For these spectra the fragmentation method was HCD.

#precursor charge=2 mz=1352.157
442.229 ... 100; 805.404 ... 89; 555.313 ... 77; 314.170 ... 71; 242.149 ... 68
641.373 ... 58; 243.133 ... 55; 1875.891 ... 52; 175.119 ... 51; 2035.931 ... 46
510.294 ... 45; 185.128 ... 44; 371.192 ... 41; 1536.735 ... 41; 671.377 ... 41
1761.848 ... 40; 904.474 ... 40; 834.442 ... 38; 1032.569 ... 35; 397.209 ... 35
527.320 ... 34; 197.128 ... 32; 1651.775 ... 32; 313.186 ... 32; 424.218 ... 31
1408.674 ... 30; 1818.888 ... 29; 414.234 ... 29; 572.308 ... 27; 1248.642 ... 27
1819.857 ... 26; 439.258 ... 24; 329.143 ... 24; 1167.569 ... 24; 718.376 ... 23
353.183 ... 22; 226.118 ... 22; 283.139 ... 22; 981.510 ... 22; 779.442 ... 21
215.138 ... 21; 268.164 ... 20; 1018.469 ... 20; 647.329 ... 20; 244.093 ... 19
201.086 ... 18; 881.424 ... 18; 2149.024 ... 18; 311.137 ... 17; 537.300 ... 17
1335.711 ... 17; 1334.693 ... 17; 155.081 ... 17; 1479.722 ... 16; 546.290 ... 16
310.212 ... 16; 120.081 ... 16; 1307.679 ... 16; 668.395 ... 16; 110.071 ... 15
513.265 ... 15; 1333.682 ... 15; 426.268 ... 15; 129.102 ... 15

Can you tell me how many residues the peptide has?
Length: 26 residues.

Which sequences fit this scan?
GALEALLC[+57.0215]GGPQGAC[+57.0215]SEKVSATREEL (very strong, 99%)

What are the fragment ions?
155.08 (internal-GP); 185.13 (internal-AL); 201.09 (internal-EA); 226.12 (internal-PQ); 242.15 (b3); 243.13 (y2-H2O); 283.14 (internal-GPQ); 314.17 (internal-ALE); 353.18 (b4-H2O); 371.19 (b4); 414.23 (a5); 424.22 (b5-H2O); 442.23 (b5); 527.32 (a6); 537.30 (b6-H2O); 546.29 (y4); 555.31 (b6); 647.33 (y5); 668.40 (b7); 718.38 (y6); 805.40 (y7); 881.42 (y16++); 904.47 (y8); 1018.47 (y19++); 1032.57 (y9); 1167.57 (b12); 1248.64 (y11); 1408.67 (y12); 1479.72 (y13); 1536.74 (y14); 1761.85 (y16); 1818.89 (y17); 1875.89 (y18); 2035.93 (y19); 2149.02 (y20)

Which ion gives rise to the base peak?
Assignment for m/z 442.229: b5, i.e. the first 5 residues (GALEA), charge 1+.

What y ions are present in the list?
y4, y5, y6, y7, y8, y9, y11, y12, y13, y14, y16, y17, y18, y19 and y20.

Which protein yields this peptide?
Marginal zone B- and B1-cell-specific protein (MZB1, Q8WU39), residues 164 to 189.

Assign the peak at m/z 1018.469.
For m/z 1018.469, the assignment is y19++: the last 19 residues (CGGPQGACSEKVSATREEL), charge 2+.